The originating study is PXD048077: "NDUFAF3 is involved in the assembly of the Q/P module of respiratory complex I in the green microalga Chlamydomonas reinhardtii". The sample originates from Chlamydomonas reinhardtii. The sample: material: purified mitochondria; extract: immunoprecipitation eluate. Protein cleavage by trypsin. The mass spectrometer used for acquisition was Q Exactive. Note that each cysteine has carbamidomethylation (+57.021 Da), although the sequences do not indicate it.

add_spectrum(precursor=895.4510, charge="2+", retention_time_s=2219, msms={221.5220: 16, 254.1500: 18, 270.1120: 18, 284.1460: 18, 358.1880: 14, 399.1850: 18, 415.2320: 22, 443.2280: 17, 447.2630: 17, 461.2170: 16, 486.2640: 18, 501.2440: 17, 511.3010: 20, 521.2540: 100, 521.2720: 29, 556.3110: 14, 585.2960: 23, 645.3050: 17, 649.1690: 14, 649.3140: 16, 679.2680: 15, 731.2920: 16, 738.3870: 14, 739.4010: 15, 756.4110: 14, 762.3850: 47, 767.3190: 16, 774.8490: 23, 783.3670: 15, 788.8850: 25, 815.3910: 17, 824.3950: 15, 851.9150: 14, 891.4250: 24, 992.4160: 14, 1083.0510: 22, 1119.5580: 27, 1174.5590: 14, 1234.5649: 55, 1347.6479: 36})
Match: AAATQIDLDELQSQMR
ID confidence: 0.90
Formula: C73H124N22O28S
Monoisotopic mass: 1788.8676 Da
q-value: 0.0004
Measured neutral mass: 1788.887 Da
Order not shown by the fragments: T4-Q5, L8-D9, S13-R16
Fragment assignments:
521.2540	y4
649.3140	y5
762.3850	y6
891.4250	y7
1119.5580	y9
1234.5649	y10
1347.6479	y11
788.8850	y13++
824.3950	y14++
443.2280	b5
556.3110	b6
815.3910	y14-H2O++
415.2320	a5